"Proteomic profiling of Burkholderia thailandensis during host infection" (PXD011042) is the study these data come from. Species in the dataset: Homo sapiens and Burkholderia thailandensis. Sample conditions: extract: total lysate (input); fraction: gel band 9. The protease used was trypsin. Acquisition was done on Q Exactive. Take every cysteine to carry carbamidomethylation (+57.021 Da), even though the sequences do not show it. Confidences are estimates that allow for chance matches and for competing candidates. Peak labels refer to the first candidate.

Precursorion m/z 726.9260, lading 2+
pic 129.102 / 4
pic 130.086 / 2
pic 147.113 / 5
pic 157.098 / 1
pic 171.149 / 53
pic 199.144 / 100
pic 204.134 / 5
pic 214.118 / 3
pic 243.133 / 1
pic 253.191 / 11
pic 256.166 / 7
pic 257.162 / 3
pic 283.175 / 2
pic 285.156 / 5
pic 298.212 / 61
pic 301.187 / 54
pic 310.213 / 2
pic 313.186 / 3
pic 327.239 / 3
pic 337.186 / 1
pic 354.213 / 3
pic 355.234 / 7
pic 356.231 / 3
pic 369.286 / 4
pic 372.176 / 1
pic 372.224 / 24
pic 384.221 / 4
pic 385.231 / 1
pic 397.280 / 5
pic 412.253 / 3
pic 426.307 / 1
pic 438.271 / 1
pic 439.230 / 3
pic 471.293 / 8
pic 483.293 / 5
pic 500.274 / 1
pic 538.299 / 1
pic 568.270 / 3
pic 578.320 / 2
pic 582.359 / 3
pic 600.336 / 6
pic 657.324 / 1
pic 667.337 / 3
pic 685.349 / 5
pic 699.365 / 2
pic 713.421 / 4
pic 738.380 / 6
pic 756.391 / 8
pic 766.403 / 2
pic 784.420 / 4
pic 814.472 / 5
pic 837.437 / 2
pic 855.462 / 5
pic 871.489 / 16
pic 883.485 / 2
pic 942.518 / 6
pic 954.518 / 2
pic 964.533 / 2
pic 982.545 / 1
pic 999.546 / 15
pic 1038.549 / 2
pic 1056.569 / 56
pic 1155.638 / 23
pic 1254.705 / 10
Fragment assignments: 129.102 is y1-18; 130.086 is y1-17; 147.113 is y1; 157.098 is internal-VG; 171.149 is a2; 199.144 is b2; 204.134 is y2; 214.118 is internal-VGG; 243.133 is internal-LE; 256.166 is internal-VVG; 283.175 is y3-18; 285.156 is internal-VGGA; 298.212 is b3; 301.187 is y3; 313.186 is internal-VVGG; 354.213 is y4-18; 355.234 is internal-VVVG; 369.286 is a4; 372.224 is y4; 397.280 is b4; 471.293 is y5; 500.274 is y11^2; 578.320 is y13^2; 582.359 is b7; 600.336 is y6; 713.421 is y7; 814.472 is y8; 871.489 is y9; 942.518 is y10; 999.546 is y11; 1038.549 is y12-18; 1056.569 is y12; 1155.638 is y13; 1254.705 is y14
Sequence: VVVVGGAGTLEVAPGK - high
Theoretical neutral mass: 1451.8348 Da | Share of listed intensity explained: 84% | Bonds covered: 14 of 15 | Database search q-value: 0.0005 | Organism: Burkholderia thailandensis | Measured neutral mass: 1451.837 Da